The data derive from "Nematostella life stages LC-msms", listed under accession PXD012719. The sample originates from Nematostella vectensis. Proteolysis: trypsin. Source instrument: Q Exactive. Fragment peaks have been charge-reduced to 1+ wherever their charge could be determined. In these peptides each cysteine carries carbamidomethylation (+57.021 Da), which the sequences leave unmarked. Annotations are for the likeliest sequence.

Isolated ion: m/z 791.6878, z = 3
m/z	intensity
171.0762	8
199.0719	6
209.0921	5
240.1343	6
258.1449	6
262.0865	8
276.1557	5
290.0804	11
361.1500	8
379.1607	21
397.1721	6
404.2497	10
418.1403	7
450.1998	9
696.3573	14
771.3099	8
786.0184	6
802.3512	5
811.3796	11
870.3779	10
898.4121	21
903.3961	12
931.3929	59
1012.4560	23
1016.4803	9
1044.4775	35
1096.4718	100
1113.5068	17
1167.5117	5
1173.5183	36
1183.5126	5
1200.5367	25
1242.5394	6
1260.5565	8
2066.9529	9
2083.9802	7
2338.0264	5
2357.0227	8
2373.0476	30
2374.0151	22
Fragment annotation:
276.1557: y2
404.2497: y3
696.3573: y5
811.3796: y6
898.4121: y7
1012.4560: y8
1113.5068: y9
1200.5367: y10
2083.9802: y17
290.0804: b2
418.1403: b3
802.3512: b6
931.3929: b7
1044.4775: b8
1173.5183: b9
1260.5565: b10
258.1449: y2-H2O
1096.4718: y9-NH3
1183.5126: y10-NH3
2066.9529: y17-NH3
1242.5394: b10-H2O
262.0865: a2
903.3961: a7
1016.4803: a8
786.0184: p-NH3(3+)
2373.0476: p
Assignment: CEQIRDELESTNSDYEKEK
Certainty: near certain, 99%
Competing matches: none
Formula: C96H153N27O41S
Calculated mass: 2372.0438 Da
Protein's organism: Nematostella vectensis